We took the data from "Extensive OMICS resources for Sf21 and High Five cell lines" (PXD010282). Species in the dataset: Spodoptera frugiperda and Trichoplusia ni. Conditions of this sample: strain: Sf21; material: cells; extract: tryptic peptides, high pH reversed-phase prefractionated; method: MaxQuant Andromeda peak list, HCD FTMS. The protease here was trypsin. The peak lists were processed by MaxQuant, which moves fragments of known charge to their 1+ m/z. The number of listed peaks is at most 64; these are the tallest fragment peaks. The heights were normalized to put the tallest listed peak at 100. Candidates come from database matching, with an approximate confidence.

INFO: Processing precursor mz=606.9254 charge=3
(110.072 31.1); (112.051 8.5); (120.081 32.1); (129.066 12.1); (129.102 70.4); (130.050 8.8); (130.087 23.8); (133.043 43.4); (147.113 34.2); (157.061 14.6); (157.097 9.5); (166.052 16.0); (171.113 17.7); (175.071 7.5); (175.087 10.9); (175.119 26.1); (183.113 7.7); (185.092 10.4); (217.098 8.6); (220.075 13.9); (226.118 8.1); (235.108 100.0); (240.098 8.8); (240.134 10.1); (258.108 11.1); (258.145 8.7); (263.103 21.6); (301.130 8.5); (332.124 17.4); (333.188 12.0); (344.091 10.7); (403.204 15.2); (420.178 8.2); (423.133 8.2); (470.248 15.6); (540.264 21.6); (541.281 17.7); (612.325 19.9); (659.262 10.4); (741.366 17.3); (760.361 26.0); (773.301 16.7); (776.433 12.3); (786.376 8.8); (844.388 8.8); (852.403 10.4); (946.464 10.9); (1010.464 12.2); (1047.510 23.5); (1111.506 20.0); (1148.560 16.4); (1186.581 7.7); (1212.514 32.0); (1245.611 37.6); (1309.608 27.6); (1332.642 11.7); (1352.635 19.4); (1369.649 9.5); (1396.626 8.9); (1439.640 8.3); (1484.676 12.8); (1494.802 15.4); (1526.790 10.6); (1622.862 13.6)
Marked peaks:
mz,ion
110.072,immonium H
120.081,immonium F
133.043,immonium C(cam)
175.119,y1
235.108,a2
263.103,b2
403.204,y3
423.133,b3
540.264,y4
760.361,y6-CH4SO
946.464,y8-CH4SO
1010.464,y8
1047.510,y9-CH4SO
1111.506,y9
1148.560,y10-CH4SO
1245.611,y11-CH4SO
1309.608,y11
1332.642,y12-CH4SO
1396.626,y12
Top hit: DFC[+57.0215]SPTTSVM[+15.9949]HHNNR, confident, 99%
Mods: carbamidomethylation on C3 and oxidation on M10; Chemical formula: C73H111N25O26S2; Theoretical neutral mass: 1817.7574 Da; Error: -1.6 ppm; Cleavages seen: 8 of 14; Source protein: LOW QUALITY PROTEIN: uncharacterized protein LOC118275051 (LOC118275051, A0A9R0DSL1); Observed mass: 1817.754 Da; Residues the ladder does not order: D1-F2, P5-T6, S8-H11